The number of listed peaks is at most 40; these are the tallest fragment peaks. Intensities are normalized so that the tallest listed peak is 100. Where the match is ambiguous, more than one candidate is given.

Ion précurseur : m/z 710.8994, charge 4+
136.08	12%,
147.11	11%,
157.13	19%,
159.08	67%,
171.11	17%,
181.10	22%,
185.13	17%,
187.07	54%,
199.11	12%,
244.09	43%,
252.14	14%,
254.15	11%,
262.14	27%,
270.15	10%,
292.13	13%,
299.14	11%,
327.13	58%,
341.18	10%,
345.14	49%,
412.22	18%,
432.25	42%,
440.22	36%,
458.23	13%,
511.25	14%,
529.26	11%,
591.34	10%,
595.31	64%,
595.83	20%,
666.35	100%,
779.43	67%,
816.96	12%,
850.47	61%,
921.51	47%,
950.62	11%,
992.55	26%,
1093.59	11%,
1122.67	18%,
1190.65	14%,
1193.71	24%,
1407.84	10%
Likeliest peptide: DAGTIAGLNVLRIINEPTAAAIAYGLDK - 0.99
PTMs: none
Formula: C126H210N34O40
Theoretical neutral mass: 2839.5444 Da
Mass error: +8.5 ppm
Intensity explained: 93%
Annotation:
147.11: y1 +K
262.14: y2 +D
432.25: y4 +GL
595.31: y5 +Y
666.35: y6 +A
779.43: y7 +I
850.47: y8 +A
921.51: y9 +A
992.55: y10 +A
1093.59: y11 +T
1190.65: y12 +P
595.83: y12(2+)
187.07: b2 +DA
244.09: b3 +G
345.14: b4 +T
458.23: b5 +I
529.26: b6 +A
591.34: b12(2+)
1407.84: b14 +II
327.13: b4-H2O
440.22: b5-H2O
511.25: b6-H2O
816.96: b16-H2O(2+)
159.08: a2
157.13: int. IA-CO
171.11: int. GL
181.10: int. PT-H2O
185.13: int. IA
199.11: int. PT
252.14: int. PTA-H2O
270.15: int. PTA
292.13: int. AYG
341.18: int. PTAA
412.22: int. PTAAA
136.08: imm. Y

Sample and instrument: The biological source of the sample is Homo sapiens. Conditions of this sample: method: Q Exactive, LC-MS/MS. For digestion, trypsin was used. Fragmentation technique: HCD.